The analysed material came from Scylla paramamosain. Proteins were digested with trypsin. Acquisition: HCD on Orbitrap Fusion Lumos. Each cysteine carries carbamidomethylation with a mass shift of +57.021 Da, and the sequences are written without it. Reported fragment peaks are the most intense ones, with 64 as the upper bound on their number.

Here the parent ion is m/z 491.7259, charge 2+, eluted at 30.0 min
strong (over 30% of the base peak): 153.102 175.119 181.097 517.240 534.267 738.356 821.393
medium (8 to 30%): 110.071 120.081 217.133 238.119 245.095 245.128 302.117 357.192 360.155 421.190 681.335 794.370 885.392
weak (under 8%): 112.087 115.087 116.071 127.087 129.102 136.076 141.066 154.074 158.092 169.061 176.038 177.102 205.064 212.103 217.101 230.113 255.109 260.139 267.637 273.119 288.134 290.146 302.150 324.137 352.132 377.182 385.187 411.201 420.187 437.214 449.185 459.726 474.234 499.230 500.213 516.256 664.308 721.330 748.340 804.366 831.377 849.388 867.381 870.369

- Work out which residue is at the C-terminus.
  R = arginine.

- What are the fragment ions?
  y1 (175.119), y2 (290.146), y3 (437.214), y4 (534.267), y4^2 (267.637), y5 (681.335), y6 (738.356), y7 (885.392), b2 (245.095), b3 (302.117), b4 (449.185), y1-NH3 (158.092), y2-NH3 (273.119), y3-NH3 (420.187), y4-H2O (516.256), y4-NH3 (517.240), y5-NH3 (664.308), y6-NH3 (721.330), y7-CH4SO (821.393), y7-H2O (867.381), b2-CH4SO (181.097), b3-CH4SO (238.119), b4-CH4SO (385.187), a2 (217.101), a4 (421.190), precursor-CH4SO^2 (459.726), int(M(+15.99)G) (205.064), int(FP-CO) (217.133), int(FP) (245.128), int(GFP) (302.150), int(M(+15.99)GF) (352.132), int(PFD) (360.155), imm R-NH3 (112.087), imm F (120.081)

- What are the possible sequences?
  {"PM(+15.99)GFPFDR": "firm"}

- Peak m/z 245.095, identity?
  The annotation at m/z 245.095 is b2, which stands for the first 2 residues (PM), charge 1+.